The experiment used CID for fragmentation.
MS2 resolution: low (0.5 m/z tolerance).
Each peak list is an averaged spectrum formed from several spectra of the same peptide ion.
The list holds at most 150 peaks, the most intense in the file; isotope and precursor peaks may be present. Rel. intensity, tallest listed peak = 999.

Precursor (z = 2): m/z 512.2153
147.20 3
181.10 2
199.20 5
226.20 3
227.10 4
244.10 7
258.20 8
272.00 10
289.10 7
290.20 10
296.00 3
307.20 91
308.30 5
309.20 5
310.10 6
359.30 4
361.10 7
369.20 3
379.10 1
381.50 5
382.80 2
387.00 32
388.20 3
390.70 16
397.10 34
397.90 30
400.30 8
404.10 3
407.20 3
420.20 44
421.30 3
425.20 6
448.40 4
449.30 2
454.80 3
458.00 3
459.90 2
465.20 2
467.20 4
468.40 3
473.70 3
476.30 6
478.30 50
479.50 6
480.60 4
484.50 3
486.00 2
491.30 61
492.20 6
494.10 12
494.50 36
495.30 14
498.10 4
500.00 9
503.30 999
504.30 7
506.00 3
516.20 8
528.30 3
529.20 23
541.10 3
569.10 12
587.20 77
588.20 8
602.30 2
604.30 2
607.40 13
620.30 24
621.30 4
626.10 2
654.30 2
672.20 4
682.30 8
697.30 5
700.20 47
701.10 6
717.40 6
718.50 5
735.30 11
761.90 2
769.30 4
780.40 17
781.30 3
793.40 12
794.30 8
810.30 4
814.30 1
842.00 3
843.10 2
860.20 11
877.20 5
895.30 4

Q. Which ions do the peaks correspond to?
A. y2 +C[Carbamidomethyl]K at 307.20, y3 +I at 420.20, y4 +A at 491.30, y5 +E at 620.30, b3-NH3 at 387.00, b5-NH3 at 587.20, b6-NH3 at 700.20, p-H2O^2 at 503.30, y3 isotope at 421.30, y4 isotope at 492.20, b5-NH3 isotope at 588.20, y5 isotope at 621.30, b6-NH3 isotope at 701.10

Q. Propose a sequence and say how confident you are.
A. QDC[Carbamidomethyl]EAIC[Carbamidomethyl]K (99%)

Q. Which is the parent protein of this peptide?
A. Homocitrate synthase, mitochondrial (lys4, Q9Y823), residues 86 to 93.

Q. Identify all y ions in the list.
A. y2, y3, y4 and y5.